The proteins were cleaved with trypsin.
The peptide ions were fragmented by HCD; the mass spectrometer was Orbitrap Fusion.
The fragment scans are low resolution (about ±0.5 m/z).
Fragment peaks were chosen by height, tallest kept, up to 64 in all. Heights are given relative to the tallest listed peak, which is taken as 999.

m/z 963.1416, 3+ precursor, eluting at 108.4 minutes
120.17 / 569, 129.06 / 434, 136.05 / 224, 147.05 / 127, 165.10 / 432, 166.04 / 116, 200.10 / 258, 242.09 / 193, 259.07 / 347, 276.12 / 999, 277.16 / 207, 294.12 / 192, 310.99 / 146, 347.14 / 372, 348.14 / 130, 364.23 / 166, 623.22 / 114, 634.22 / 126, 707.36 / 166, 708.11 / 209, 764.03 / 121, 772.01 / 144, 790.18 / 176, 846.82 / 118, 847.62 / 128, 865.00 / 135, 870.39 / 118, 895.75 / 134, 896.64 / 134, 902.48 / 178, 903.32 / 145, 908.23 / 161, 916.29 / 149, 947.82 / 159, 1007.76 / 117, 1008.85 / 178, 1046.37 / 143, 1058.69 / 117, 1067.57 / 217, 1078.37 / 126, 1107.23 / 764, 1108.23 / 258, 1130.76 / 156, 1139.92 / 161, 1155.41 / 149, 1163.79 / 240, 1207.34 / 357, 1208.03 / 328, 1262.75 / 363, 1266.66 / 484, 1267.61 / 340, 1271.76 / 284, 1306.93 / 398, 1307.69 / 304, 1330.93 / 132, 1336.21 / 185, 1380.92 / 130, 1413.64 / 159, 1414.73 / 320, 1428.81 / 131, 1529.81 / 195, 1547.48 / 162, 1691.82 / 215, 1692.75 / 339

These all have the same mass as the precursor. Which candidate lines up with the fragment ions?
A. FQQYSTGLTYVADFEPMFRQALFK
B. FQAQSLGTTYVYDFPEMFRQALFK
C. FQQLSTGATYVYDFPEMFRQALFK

B fits best. Compare the matched b and y ions: 8 for A, 16 for B and 11 for C.

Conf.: 0.99
Matched peaks:
147.05 y1
294.12 y2
1266.66 y10
1413.64 y11
707.36 y11++
1691.82 y13
846.82 y13++
895.75 y14++
1078.37 y17++
1107.23 y18++
1163.79 y19++
1207.34 y20++
1306.93 y22++
276.12 b2
347.14 b3
129.06 y1-H2O
259.07 b2-NH3
120.17 Imm-F
136.05 Imm-Y
1267.61 y10 iso1